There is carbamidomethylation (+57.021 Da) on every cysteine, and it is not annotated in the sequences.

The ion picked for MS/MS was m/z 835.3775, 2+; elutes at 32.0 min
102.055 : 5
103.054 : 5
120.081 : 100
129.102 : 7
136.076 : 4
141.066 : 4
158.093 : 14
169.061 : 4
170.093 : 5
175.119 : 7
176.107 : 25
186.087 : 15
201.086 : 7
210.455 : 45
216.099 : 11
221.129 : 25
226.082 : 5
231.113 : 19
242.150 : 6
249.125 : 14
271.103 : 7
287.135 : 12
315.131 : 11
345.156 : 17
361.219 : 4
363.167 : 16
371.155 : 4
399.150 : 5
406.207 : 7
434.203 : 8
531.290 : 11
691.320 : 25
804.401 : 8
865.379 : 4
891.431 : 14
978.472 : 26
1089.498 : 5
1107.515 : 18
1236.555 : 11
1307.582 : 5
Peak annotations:
  531.290 y4
  691.320 y5
  804.401 y6
  891.431 y7
  978.472 y8
  1107.515 y9
  1236.555 y10
  1307.582 y11
  249.125 b2
  363.167 b3
  434.203 b4
  242.150 y2-H2O
  1089.498 y9-H2O
  231.113 b2-H2O
  345.156 b3-H2O
  221.129 a2
  406.207 a4
  158.093 NA-CO internal
  186.087 NA internal
  201.086 AE internal
  216.099 TN internal
  287.135 TNA internal
  315.131 NAE internal
  102.055 imm E
  120.081 imm F
Possible peptides: {"FTNAEESSICRDQL": "99%"}
Modified residues: only the fixed ones; Monoisotopic mass: 1668.7413 Da; Share of listed intensity explained: 75%; Termini: one end was not made by the enzyme; Order not shown by the fragments: F1-T2, R11-L14

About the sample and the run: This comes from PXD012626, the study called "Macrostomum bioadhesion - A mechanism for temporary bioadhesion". The sample comes from Macrostomum lignano. Cleavage enzyme: trypsin. Instrument used: Q Exactive. Fragmentation used: HCD.